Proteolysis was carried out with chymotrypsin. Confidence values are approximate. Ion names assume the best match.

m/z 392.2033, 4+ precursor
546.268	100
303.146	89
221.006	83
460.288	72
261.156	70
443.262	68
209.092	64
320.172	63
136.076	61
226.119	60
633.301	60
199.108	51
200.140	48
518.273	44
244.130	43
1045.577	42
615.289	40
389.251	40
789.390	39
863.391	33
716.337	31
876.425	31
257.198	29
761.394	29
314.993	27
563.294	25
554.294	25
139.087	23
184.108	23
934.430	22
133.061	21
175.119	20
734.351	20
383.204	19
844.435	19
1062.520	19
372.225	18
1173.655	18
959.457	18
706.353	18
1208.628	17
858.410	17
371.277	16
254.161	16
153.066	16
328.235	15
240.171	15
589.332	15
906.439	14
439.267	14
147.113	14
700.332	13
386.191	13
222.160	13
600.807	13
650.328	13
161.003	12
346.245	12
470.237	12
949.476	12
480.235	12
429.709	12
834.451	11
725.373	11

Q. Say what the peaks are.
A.
mz,ion
133.061,y1
136.076,imm. Y
226.119,b2-H2O
244.130,b2
261.156,y2
328.235,int AKK
372.225,y3-NH3
383.204,int RPE
386.191,b6-H2O^2+
389.251,y3
429.709,b7-H2O^2+
443.262,y4-NH3
460.288,y4
470.237,int RPES
480.235,b8-H2O^2+
546.268,b4-NH3
563.294,b4
589.332,y5
761.394,a6
789.390,b6
858.410,b7-H2O
876.425,b7
959.457,b8-H2O

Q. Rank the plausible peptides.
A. DKYRPESTEAKKN
ID confidence: very strong

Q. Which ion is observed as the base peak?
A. m/z 546.268 is due to b4-NH3, that is, the first 4 residues (DKYR), charge 1+ after loss of ammonia.

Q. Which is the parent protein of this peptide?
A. Large ribosomal subunit protein eL8 (rpl-7A, Q966C6), residues 101 to 113.

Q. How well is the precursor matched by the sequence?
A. The error is -0.3 ppm relative to the theoretical m/z of 392.2034.